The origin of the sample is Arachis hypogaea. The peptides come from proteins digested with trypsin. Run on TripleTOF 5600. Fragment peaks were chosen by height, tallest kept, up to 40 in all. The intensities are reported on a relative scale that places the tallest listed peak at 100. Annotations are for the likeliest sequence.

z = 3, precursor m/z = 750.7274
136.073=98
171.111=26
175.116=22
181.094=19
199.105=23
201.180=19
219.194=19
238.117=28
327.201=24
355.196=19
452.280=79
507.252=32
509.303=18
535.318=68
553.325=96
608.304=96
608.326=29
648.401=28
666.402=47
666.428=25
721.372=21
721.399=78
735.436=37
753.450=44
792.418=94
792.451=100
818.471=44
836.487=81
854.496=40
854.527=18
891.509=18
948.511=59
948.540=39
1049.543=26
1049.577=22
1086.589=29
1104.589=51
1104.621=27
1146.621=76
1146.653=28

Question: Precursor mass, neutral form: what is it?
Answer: A neutral mass of 2249.160 Da follows from (m/z − 1.00728) × 3.

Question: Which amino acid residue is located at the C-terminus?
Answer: Arginine (R)

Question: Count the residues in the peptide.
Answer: It has 19 residues.

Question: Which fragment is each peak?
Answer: 136.073 = imm Y | 608.304 = y(6) | 553.325 = b(2) | 792.418 = y(8) | 836.487 = b(5)-18 | 452.280 = b(1) | 1146.621 = y(12) | 535.318 = b(2)-18 | 948.511 = y(10) | 1104.589 = b(7) | 666.402 = b(3) | 753.450 = b(4) | 854.496 = b(5) | 735.436 = b(4)-18 | 507.252 = y(5) | 1086.589 = b(7)-18 | 608.326 = y(13)-18^2 | 648.401 = b(3)-18 | 171.111 = int. VA | 1049.543 = y(11) | 199.105 = int. PT | 175.116 = y(1) | 721.372 = y(7) | 355.196 = int. PTGV

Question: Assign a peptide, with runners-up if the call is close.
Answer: (+304.21)-FTISTYSPTGVAITSSGTR, 0.99

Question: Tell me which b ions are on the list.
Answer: b1, b2, b3, b4, b5 and b7.

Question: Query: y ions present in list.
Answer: y1, y5, y6, y7, y8, y10, y11 and y12.

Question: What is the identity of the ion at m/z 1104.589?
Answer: The annotation at m/z 1104.589 is b(7), which stands for the first 7 residues (FTISTYS), charge 1+.